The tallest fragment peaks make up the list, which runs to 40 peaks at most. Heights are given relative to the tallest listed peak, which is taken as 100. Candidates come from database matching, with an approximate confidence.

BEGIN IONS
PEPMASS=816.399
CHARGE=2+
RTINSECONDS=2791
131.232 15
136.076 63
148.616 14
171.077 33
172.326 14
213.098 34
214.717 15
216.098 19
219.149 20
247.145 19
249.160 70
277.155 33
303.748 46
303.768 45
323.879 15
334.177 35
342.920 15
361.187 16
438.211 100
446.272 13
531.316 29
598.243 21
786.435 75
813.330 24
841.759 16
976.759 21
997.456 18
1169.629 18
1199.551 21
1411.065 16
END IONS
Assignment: LYGVTTALSQC(+57.02)PQGH - confident
PTMs: carbamidomethylation on C11; Theoretical neutral mass: 1630.7773 Da; Intensity explained: 49%; Cleavages seen: 8 of 14; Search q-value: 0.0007; Protein match: Nidogen-1 (NID1, F6XH19)
Peak annotations:
- 136.076: imm(Y)
- 213.098: y2
- 216.098: int. SQ
- 249.160: a2
- 277.155: b2
- 334.177: b3
- 438.211: y4
- 598.243: y5
- 813.330: y7
- 997.456: y9
- 1199.551: y11

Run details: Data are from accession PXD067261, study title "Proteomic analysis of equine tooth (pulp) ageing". The origin of the sample is Equus caballus. Label-free proteomics of horse cheek tooth dental pulp to characterise protein changes with ageing and dental disease. Teeth came from mature adult, old healthy and diseased (apical infection) horses, with old healthy teeth as age-matched controls for disease. Recorded for this sample: material: dental pulp of cheek tooth; extract: guanidine hydrochloride extract. The protease used was trypsin. Measurements were performed with Q Exactive HF as the instrument.